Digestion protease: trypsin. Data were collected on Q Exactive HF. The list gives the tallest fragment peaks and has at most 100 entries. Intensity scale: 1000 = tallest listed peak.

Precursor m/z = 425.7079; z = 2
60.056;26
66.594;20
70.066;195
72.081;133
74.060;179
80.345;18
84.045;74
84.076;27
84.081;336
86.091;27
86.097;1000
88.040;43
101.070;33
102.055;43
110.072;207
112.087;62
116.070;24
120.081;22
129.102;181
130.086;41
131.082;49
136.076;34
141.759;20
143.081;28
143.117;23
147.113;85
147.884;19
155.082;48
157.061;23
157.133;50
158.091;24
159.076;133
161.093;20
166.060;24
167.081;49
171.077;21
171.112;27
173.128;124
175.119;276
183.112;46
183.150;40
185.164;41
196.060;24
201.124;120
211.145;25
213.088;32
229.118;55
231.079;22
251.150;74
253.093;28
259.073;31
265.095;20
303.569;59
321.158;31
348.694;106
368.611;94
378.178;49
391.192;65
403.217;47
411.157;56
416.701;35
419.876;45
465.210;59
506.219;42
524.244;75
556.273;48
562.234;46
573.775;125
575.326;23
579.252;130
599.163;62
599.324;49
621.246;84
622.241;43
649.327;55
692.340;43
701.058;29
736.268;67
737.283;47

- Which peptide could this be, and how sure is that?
  TGLNSGC(pam)K
Confidence: 0.99

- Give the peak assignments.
  imm L/I 86.097; imm K-NH3 84.081; y1-H2O 129.102; a1 74.060; b2 159.076; y5 579.252; y1 147.113; y4 465.210; y3 378.178; a2 131.082; y5-NH3 562.234; y6 692.340; y1-NH3 130.086; p-H2O++ 416.701; y2 321.158
Another precursor seems to contribute: LDDDSER/2 at m/z 425.18, with y1 175.119; b2 229.118; y3 391.192; y4 506.219; y5 621.246; y6 736.268